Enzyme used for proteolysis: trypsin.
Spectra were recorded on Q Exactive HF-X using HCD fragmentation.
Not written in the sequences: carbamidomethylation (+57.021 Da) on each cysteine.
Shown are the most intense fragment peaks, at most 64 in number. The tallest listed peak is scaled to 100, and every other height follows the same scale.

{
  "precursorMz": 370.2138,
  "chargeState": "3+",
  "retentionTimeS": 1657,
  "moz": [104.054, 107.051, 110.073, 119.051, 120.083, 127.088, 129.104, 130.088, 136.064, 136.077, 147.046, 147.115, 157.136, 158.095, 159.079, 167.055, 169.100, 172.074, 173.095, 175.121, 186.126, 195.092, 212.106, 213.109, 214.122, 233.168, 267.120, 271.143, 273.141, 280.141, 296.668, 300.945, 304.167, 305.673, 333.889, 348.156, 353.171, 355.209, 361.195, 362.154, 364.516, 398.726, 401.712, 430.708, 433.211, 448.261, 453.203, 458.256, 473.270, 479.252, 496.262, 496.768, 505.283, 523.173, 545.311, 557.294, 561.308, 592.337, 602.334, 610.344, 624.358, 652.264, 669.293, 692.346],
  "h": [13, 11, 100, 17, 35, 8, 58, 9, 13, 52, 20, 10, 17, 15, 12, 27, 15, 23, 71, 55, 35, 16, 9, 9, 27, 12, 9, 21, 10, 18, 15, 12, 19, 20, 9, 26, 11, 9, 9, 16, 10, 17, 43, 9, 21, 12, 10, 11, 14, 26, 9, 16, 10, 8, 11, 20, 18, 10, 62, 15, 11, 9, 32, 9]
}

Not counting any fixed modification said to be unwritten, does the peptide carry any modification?
Nope.

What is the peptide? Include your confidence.
VNVSVHTAKPG
Confidence in the match: secure, 99%

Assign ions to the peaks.
173.095 y2, 610.344 y6, 305.673 y6^2, 355.209 y7^2, 398.726 y8^2, 448.261 y9^2, 505.283 y10^2, 214.122 b2, 296.668 y6-18^2, 496.768 y10-17^2, 186.126 a2, 110.073 immonium H

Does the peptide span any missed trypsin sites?
It has none.